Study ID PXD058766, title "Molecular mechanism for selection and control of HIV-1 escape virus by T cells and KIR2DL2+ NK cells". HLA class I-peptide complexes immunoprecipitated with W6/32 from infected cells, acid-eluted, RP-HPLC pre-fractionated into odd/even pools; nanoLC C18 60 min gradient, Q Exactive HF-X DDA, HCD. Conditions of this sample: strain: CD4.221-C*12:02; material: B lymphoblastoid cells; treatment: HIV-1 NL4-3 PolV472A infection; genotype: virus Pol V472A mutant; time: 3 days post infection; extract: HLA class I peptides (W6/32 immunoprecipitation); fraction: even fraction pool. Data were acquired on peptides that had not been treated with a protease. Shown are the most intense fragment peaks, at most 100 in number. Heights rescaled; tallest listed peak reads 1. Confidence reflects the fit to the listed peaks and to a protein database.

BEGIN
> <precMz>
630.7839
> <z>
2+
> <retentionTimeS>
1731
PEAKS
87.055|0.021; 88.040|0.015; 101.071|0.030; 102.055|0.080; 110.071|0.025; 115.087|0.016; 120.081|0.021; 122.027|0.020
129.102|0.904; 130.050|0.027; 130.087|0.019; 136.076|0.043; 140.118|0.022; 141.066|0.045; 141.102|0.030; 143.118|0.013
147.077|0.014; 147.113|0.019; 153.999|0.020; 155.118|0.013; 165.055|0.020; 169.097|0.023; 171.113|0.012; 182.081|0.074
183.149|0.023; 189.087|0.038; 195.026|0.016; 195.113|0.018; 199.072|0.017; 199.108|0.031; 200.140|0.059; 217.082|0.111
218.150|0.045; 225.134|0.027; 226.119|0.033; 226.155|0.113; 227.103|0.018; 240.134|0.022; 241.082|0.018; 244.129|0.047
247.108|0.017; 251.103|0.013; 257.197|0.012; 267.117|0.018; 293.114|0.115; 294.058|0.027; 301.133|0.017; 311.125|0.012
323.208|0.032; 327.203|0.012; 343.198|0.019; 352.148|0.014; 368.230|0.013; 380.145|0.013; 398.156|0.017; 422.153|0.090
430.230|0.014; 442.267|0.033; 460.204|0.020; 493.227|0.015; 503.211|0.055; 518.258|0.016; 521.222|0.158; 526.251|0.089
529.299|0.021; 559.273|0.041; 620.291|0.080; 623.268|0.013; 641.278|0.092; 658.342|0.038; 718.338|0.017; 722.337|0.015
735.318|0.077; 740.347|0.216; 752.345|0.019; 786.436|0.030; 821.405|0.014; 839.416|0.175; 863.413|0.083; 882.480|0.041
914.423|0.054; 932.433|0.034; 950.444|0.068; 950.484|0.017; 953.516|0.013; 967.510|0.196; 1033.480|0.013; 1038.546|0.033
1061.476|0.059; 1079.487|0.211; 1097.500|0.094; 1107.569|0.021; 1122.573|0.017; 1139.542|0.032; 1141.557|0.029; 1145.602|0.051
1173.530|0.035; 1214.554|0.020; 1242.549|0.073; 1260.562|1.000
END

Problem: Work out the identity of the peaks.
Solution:
88.040 → imm. D
102.055 → imm. E
136.076 → imm. Y
182.081 → y1
189.087 → b2
293.114 → y2-H2O
311.125 → y2
380.145 → y3-H2O
398.156 → y3
493.227 → y9++
526.251 → y4
620.291 → b7
623.268 → y5-H2O
641.278 → y5
735.318 → b8
863.413 → b9
932.433 → b10-H2O
950.444 → b10
1061.476 → b11-H2O
1079.487 → b11
1173.530 → y11
1260.562 → precursor

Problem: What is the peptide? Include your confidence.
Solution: STSSSLGDKSEY - 0.98

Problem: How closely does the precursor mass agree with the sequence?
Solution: We calculate m/z 630.7831, so the error is +1.2 ppm.

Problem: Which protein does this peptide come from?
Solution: Potassium voltage-gated channel subfamily A member 4 (KCNA4, P22459, Homo sapiens), residues 600 to 611.

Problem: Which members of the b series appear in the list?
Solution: b2, b7, b8, b9, b10 and b11.

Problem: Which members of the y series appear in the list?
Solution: y1, y2, y3, y4, y5, y9 and y11.